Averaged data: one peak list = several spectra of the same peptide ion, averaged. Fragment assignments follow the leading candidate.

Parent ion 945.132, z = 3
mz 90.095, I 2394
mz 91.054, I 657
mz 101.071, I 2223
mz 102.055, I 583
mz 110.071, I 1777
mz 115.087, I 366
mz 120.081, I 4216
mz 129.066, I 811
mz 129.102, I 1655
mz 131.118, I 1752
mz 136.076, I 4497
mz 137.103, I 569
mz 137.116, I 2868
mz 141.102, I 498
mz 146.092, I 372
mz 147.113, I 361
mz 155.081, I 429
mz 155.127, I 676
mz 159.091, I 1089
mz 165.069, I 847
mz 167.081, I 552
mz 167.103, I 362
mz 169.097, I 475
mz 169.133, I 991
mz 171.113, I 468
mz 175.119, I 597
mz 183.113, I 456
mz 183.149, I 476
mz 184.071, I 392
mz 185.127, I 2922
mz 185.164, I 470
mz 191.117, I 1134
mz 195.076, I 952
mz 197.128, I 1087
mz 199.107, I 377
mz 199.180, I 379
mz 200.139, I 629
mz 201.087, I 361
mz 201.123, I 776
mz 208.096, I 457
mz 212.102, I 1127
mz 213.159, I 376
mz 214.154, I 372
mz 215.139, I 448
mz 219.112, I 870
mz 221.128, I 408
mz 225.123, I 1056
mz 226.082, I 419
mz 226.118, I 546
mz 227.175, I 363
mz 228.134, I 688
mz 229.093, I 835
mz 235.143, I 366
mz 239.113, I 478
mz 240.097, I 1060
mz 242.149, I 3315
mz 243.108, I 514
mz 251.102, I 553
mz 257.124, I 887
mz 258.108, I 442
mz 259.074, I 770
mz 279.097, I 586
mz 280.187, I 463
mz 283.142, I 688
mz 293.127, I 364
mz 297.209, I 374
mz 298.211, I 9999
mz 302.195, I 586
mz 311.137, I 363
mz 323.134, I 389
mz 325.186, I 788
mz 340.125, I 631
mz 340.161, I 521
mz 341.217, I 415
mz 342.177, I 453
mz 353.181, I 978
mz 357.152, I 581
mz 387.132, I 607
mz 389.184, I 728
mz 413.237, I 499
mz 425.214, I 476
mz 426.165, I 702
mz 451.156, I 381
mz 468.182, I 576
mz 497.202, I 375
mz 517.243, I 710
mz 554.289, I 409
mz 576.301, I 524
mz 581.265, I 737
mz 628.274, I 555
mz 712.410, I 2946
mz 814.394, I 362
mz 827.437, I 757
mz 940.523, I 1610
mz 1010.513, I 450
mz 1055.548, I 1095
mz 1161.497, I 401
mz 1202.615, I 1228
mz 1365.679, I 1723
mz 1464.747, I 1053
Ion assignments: 191.117 = y1 +R[+15.9949], 242.149 = b2 +LQ, 389.184 = b3 +M[+15.9949], 517.243 = b4 +Q, 283.142 = y4-NH3 2+, 225.123 = b2-NH3, 325.186 = b3-CH4SO, 628.274 = b5-NH3, 214.154 = a2, 101.071 = Q immonium, 120.081 = F immonium, 136.076 = Y immonium
Top hit: LQM[+15.9949]QQLQQNNIVYFDLDK[+15.9949]YDIR[+15.9949] 60%

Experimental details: Species: Escherichia coli. Fragmentation: HCD.